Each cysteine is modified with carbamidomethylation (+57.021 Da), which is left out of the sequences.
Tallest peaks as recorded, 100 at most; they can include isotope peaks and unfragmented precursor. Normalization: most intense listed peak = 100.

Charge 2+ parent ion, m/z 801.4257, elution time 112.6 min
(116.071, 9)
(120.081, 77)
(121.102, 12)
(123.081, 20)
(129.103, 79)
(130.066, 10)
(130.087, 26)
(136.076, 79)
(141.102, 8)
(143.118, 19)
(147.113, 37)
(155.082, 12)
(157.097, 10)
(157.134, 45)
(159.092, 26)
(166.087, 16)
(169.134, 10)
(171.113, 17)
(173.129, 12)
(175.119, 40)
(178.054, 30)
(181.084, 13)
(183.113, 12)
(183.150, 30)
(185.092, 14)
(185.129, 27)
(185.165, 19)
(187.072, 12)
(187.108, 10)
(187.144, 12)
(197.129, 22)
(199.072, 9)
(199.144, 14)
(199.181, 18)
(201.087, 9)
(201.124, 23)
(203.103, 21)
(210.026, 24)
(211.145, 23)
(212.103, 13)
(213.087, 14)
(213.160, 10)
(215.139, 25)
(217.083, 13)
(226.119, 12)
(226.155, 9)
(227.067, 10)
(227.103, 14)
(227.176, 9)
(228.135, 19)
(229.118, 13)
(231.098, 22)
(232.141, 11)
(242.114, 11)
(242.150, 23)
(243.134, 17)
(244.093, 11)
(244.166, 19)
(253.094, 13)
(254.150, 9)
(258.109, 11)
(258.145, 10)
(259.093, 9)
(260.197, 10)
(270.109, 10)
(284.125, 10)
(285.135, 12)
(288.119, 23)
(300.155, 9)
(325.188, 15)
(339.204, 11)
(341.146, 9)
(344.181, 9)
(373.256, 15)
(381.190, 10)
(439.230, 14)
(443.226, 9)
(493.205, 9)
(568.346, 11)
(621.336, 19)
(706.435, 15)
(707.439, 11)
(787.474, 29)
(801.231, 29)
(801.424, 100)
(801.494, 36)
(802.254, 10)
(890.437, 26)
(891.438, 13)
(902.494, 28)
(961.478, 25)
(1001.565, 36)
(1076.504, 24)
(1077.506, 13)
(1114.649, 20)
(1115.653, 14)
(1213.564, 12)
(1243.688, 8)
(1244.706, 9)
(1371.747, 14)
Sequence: TEGAELVDSVLDVVR
Chance of being right: 0.99
Competing matches: none in contention
Theoretical neutral mass: 1600.8308 Da
Precursor error: +3.8 ppm
Explained intensity: 21%
Bond coverage: 9 of 14
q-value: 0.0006
Observed mass: 1600.837 Da
Stretches of unproven order: T1-E2, S9-D12
Annotated peaks: y1 at 175.119, a2 at 203.103, b2-H2O at 213.087, b2 at 231.098, b3-H2O at 270.109, b3 at 288.119, b4-H2O at 341.146, y3 at 373.256, y7 at 787.474, precursor++ at 801.424, y8 at 902.494, y9 at 1001.565, y10 at 1114.649, y10 13C at 1115.653, y11 at 1243.688, y13 at 1371.747

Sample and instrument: Recorded for this sample: organism: Montipora capitata; material: coral tissue and skeletal matrix. The digest was prepared with trypsin. MS/MS on Q Exactive, fragmentation by HCD.